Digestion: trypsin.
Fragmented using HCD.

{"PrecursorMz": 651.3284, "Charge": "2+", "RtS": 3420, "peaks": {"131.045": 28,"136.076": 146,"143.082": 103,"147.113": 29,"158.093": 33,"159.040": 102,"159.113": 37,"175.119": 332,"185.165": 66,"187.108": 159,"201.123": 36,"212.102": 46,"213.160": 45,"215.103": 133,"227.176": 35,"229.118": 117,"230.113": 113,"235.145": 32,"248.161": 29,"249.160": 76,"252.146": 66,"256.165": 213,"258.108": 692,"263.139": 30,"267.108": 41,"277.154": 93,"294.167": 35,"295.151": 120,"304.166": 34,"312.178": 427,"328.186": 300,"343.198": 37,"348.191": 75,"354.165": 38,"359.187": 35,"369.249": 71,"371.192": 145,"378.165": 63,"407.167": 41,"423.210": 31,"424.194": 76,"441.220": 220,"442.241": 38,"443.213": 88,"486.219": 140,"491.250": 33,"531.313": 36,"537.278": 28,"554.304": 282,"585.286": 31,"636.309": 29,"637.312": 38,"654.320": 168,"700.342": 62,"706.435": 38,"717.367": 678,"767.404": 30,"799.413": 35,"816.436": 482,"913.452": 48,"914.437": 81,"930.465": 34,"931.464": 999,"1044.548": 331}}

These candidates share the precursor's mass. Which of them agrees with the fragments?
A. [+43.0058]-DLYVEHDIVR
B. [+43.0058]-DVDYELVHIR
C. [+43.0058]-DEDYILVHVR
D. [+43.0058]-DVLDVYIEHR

D: [+43.0058]-DVLDVYIEHR.

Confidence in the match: 0.99
Fragment ions: {"175.12": "y1", "312.18": "y2", "441.22": "y3", "554.30": "y4", "717.37": "y5", "359.19": "y5^2", "816.44": "y6", "931.46": "y7", "1044.55": "y8", "159.04": "b1", "258.11": "b2", "371.19": "b3", "486.22": "b4", "585.29": "b5", "158.09": "y1-NH3", "294.17": "y2-H2O", "295.15": "y2-NH3", "423.21": "y3-H2O", "424.19": "y3-NH3", "537.28": "y4-NH3", "700.34": "y5-NH3", "799.41": "y6-NH3", "913.45": "y7-H2O", "914.44": "y7-NH3", "131.05": "a1", "230.11": "a2", "343.20": "a3", "185.17": "VL-CO internal", "187.11": "DV-CO internal", "201.12": "LD-CO internal", "213.16": "VL internal", "215.10": "DV internal", "229.12": "LD internal", "235.15": "VY-CO internal", "249.16": "YI-CO internal", "263.14": "VY internal", "267.11": "EH internal", "277.15": "YI internal", "328.19": "VLD internal", "378.17": "DVY internal", "491.25": "LDVY internal", "136.08": "imm(Y)"}